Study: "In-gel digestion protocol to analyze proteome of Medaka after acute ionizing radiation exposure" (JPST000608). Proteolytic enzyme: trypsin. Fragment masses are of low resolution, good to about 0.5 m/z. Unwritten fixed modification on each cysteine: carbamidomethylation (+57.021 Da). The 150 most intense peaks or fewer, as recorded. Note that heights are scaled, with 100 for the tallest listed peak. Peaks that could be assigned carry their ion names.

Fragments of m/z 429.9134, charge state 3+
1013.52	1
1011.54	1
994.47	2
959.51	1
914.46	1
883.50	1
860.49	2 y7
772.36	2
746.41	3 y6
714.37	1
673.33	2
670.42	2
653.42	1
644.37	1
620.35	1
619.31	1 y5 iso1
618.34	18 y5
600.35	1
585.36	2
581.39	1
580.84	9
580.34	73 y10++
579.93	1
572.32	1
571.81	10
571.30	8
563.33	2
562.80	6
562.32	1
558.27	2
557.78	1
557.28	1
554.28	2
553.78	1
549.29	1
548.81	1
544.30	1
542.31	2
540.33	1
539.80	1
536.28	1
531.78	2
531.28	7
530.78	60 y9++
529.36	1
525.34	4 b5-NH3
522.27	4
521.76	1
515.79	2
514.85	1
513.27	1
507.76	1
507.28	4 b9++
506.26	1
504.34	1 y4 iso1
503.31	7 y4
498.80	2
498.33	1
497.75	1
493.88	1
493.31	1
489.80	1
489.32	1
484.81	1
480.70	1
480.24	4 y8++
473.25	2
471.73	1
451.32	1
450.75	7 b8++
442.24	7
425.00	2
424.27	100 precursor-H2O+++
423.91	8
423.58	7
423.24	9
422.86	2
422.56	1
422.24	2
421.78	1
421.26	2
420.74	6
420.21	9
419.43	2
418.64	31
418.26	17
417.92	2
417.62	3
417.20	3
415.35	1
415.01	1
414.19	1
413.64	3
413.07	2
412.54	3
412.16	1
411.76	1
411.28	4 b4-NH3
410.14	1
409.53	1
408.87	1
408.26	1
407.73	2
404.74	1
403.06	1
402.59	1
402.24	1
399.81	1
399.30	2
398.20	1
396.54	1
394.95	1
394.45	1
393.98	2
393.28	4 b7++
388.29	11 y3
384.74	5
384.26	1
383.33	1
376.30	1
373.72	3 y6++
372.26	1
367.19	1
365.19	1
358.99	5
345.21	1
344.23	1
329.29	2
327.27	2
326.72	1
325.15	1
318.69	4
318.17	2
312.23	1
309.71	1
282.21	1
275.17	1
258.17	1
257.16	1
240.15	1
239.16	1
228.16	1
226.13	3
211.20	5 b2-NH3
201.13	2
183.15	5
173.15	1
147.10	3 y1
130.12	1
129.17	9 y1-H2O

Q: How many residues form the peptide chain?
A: 11 residues in total.

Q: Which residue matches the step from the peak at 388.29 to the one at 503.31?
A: The difference is 115.02, which corresponds to aspartate (D), residue mass 115.03.

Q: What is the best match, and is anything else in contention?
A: KVTVNKDDIQK
ID confidence: 0.99

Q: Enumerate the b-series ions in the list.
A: b7, b8 and b9.